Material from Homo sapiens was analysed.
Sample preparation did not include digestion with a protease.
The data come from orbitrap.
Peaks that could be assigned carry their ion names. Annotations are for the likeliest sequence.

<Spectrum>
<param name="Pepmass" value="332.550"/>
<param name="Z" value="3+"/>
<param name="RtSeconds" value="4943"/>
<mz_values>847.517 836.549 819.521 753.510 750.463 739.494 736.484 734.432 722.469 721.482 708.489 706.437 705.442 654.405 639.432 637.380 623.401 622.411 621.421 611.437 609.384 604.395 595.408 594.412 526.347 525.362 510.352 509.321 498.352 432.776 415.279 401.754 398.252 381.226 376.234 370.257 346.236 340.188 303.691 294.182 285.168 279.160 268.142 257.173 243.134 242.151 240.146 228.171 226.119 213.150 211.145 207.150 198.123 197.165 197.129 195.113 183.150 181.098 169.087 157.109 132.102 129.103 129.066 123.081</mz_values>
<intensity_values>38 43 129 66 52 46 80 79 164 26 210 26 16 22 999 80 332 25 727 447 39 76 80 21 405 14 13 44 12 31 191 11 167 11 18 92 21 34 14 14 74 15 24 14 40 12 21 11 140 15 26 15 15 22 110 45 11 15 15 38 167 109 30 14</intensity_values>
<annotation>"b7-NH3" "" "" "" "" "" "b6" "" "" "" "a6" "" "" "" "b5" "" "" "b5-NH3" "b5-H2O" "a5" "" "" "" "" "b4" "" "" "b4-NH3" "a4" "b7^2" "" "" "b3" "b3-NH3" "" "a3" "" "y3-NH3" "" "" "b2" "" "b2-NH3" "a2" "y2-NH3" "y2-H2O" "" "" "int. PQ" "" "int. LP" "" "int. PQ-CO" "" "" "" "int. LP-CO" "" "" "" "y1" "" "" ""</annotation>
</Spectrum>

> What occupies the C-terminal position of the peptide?
Leucine or isoleucine, written L/I.

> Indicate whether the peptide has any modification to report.
No modification to report.

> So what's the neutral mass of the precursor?
994.628 Da = 3 × (m/z − 1.00728).

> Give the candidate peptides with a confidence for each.
RQLKLPQI
Reliability: very high

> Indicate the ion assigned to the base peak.
The ion observed at m/z 639.432 is b5. It represents the first 5 residues (RQLKL), charge 1+.

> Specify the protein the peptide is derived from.
Charged multivesicular body protein 2a (CHMP2A, O43633), residues 115 to 122.

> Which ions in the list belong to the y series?
y1.

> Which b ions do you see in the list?
b2, b3, b4, b5, b6 and b7.